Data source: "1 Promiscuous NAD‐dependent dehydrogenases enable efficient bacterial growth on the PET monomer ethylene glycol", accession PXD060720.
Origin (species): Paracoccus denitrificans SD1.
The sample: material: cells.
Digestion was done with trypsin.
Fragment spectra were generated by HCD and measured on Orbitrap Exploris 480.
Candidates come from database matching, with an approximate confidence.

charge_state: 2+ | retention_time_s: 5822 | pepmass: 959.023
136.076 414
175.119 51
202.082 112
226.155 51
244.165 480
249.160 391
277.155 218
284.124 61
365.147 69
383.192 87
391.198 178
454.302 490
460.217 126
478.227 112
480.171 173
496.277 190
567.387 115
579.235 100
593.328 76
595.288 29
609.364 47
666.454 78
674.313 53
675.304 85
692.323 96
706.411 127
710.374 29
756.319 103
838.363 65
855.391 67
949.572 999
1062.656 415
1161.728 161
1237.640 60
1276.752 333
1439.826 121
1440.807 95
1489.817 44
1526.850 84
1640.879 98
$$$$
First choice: YINSYDVLPADVLPIPK
Estimated confidence: firm, 99%
Calculated mass: 1916.0295 Da | Matched intensity: 88% | Backbone bonds with an ion: 11 of 16 | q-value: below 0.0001 | Precursor neutral mass: 1916.031 Da | Order taken from the database: Y1-I2, P9-D11, P14-I15, P16-K17
Fragment assignments: 949.572 y9, 454.302 y4, 244.165 y2, 1062.656 y10, 136.076 imm. Y, 249.160 a2, 1276.752 y12, 277.155 b2, 496.277 PADVL internal, 391.198 b3, 480.171 NSYD internal, 1161.728 y11, 460.217 b4-H2O, 1439.826 y13, 567.387 y5, 202.082 NS internal, 478.227 b4, 756.319 b6, 1640.879 y15, 383.192 PADV internal, 1526.850 y14, 666.454 y6, 593.328 PADVLP internal, 365.147 NSY internal, 855.391 b7, 838.363 b7-NH3, 284.124 PAD internal, 226.155 y2-H2O